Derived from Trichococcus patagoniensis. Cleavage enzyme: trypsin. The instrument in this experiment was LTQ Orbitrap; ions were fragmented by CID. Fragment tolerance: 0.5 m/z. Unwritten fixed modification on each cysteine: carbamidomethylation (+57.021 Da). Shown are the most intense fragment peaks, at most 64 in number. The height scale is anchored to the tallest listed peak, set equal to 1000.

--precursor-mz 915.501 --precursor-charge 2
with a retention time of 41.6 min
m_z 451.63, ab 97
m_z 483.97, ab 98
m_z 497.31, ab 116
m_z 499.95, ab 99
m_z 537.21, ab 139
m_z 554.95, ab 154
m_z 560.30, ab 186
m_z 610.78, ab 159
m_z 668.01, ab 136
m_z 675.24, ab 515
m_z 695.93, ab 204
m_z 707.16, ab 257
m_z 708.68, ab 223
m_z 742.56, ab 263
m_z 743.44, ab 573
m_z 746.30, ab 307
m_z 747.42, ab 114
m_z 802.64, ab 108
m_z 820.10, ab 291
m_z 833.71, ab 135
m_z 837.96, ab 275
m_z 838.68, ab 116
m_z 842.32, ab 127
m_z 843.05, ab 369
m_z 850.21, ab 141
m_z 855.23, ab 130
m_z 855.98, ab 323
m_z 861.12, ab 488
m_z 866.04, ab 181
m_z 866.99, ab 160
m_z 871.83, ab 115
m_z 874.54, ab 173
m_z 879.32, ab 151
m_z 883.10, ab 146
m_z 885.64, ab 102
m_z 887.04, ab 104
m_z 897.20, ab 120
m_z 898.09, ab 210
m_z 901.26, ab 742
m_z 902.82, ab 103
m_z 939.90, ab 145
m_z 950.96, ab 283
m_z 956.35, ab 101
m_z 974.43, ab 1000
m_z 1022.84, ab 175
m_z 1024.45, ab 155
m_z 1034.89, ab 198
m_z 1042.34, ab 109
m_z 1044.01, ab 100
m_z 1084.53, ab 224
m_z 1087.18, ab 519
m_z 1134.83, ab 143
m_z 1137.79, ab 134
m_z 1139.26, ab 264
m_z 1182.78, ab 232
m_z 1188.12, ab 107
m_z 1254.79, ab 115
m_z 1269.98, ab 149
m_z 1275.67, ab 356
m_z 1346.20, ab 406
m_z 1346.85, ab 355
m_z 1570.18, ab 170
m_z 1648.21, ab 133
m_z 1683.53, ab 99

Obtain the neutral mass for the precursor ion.
The calculation (m/z − 1.00728) × 2 returns 1828.987 Da.

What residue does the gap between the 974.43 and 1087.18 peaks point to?
The difference is 112.75, which corresponds to leucine or isoleucine (L/I), residue mass 113.08.

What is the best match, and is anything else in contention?
LIGTVASTILDADGNEIK
Match confidence: 0.99

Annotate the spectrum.
974.43,y9
743.44,b8
1087.18,y10
675.24,y6
861.12,y8
1275.67,y12
1346.85,y13
746.30,y7
1084.53,b11
560.30,y5
537.21,b6-H2O
747.42,y7 isotope
802.64,y16++
956.35,y9-H2O

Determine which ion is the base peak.
It is y9 at m/z 974.43: the last 9 residues (LDADGNEIK), charge 1+.

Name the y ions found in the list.
y5, y6, y7, y8, y9, y10, y12, y13 and y16.

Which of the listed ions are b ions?
b8 and b11.